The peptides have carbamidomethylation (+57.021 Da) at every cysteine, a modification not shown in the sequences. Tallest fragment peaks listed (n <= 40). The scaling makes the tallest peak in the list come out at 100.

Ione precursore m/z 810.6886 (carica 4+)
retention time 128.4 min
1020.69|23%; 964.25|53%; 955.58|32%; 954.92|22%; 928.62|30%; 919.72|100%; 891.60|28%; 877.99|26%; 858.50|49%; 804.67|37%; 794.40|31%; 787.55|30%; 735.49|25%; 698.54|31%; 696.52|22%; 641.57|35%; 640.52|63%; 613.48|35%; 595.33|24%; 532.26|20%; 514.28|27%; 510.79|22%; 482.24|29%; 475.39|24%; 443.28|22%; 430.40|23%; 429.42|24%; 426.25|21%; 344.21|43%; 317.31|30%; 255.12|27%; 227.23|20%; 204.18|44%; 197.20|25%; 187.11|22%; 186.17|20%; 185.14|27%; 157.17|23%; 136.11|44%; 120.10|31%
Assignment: (+26)-LGFIYQFHHLLPDFTALENVAM(ox)PLLIGK [moderate, 65%] / something else [very weak, 35%]
Observed mass: 3238.725 Da
Fragment annotation: 919.72 b15-18(2+), 640.52 y6, 964.25 b16(2+), 858.50 y8, 204.18 y2, 136.11 imm. Y, 344.21 b3, 804.67 b13(2+), 698.54 b11(2+), 120.10 imm. F, 787.55 y7, 317.31 y3, 928.62 b15(2+) or y24(3+), 877.99 b14(2+), 197.20 b2, 1020.69 b17(2+), 430.40 y4, 187.11 y2-17

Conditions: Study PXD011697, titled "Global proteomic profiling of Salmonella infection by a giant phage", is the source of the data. Cleaved with trypsin. What were the spectra measured on? Orbitrap Fusion Lumos. Fragment m/z values are accurate only to about 0.5.